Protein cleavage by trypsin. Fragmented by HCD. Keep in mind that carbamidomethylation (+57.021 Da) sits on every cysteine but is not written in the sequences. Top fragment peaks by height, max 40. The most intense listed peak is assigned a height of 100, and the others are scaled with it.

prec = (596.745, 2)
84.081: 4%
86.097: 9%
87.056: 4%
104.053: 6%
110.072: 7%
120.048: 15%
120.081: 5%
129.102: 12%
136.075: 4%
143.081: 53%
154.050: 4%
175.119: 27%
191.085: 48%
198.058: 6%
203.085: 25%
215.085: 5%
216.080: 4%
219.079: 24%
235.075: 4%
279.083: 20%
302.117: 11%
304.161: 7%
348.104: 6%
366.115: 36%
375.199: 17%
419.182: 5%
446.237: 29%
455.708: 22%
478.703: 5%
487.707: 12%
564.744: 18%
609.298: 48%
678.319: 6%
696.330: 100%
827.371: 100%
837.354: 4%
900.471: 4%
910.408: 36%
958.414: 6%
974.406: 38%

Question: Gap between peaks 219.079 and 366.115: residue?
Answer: The match is methionine (M) with oxidation: gap 147.036, residue mass 147.035.

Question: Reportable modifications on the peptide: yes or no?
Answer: Yes. Mods: oxidation on M3.

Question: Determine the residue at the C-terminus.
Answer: R, arginine.

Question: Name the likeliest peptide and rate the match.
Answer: SMM(ox)MSYAAER (confidence 0.99)

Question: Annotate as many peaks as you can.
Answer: 104.053 -> imm. M, 136.075 -> imm. Y, 143.081 -> int AA, 175.119 -> y1, 191.085 -> a2, 219.079 -> b2, 279.083 -> int MM(ox), 302.117 -> b3-CH4SO, 304.161 -> y2, 348.104 -> b3-H2O, 366.115 -> b3, 375.199 -> y3, 446.237 -> y4, 455.708 -> y8-CH4SO++, 478.703 -> y8-H2O++, 487.707 -> y8++, 564.744 -> parent-CH4SO++, 609.298 -> y5, 678.319 -> y6-H2O, 696.330 -> y6, 827.371 -> y7, 910.408 -> y8-CH4SO, 974.406 -> y8

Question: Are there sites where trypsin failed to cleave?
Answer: No.

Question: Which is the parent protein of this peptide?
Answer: Protein SON (SON, P18583), residues 998 to 1007.

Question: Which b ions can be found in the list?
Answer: b2 and b3.